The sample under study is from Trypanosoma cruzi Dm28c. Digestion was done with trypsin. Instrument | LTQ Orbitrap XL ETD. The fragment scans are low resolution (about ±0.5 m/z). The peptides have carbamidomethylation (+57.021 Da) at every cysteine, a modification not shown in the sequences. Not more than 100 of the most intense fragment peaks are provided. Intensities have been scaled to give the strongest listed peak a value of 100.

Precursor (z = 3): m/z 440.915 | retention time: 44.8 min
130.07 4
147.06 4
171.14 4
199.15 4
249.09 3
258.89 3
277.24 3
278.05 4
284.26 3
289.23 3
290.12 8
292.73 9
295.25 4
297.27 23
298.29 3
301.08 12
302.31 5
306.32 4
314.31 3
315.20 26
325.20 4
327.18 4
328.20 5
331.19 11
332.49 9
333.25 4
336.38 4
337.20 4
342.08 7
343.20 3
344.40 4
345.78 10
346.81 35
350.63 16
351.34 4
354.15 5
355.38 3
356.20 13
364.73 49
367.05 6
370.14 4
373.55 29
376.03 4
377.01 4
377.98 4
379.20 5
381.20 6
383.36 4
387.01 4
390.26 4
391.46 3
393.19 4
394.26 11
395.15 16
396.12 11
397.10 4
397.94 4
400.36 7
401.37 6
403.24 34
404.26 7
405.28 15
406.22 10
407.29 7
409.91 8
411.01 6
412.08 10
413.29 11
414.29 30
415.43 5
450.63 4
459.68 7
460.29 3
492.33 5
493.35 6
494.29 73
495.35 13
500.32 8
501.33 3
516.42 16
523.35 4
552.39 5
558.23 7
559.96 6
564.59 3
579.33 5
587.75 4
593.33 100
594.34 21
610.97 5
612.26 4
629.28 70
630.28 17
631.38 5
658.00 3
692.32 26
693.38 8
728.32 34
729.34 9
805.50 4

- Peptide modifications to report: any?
  None to report.

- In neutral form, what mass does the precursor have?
  Neutral mass: 1319.723 Da; formula: (m/z − 1.00728) × 3.

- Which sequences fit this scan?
    NKEWAVVYIAK, 99%

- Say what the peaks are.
  y1 147.06, y5^2+ 297.27, b5^2+ 315.20, y3 331.19, y6^2+ 346.81, b3-18 354.15, b6^2+ 364.73, y10^3+ 403.24, b7-18^2+ 405.28, b7^2+ 414.29, y4 494.29, y4 13C 495.35, b4 558.23, y5 593.33, y5 13C 594.34, b5 629.28, b5 13C 630.28, y6 692.32, y6 13C 693.38, b6 728.32, b6 13C 729.34

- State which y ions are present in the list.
  y1, y3, y4, y5, y6 and y10.